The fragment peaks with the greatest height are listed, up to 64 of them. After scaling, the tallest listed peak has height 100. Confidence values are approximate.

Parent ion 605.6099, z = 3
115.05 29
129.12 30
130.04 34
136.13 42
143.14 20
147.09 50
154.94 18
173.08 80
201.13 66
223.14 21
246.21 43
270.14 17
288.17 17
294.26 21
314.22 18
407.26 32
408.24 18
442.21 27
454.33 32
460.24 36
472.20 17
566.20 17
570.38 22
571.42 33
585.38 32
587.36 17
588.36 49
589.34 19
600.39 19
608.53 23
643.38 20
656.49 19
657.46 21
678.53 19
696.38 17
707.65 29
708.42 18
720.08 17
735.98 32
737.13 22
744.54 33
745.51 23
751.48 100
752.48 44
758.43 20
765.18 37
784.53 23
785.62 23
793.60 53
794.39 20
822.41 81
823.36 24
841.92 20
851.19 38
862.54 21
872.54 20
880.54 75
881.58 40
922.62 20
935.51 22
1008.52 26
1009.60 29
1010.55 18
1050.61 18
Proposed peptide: GGDGDQAAAGLEYQDVVK plus a sodium ion in place of a proton (+21.982 Da), site not determined
Assignment confidence: probable
Other possibilities: none
Protein match: TMEM205-like domain-containing protein (TGME49_209720, A0A125YSM4)
Taxon: Toxoplasma gondii
Precursor neutral mass: 1813.808 Da
Peak assignments:
115.05	b2
129.12	y1-H2O
136.13	Y immonium
147.09	y1
246.21	y2
442.21	y4-H2O
460.24	y4
570.38	y5-H2O
588.36	y5
589.34	y5 M+1
678.53	b14 2+
696.38	y13 2+
735.98	b15 2+
751.48	y6
752.48	y6 M+1
765.18	y14 2+ or b9
785.62	b16 2+
793.60	y15 2+
822.41	b10
823.36	b10 M+1
851.19	y16 2+
862.54	y7-H2O
880.54	y7
881.58	y7 M+1
935.51	b11
1050.61	y9

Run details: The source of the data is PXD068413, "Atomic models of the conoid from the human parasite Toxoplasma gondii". The sample was sourced from Toxoplasma gondii. Peptides were produced with trypsin as the protease. Data were collected on Orbitrap Eclipse. Fragments were measured at unit resolution, so match them within 0.5 m/z.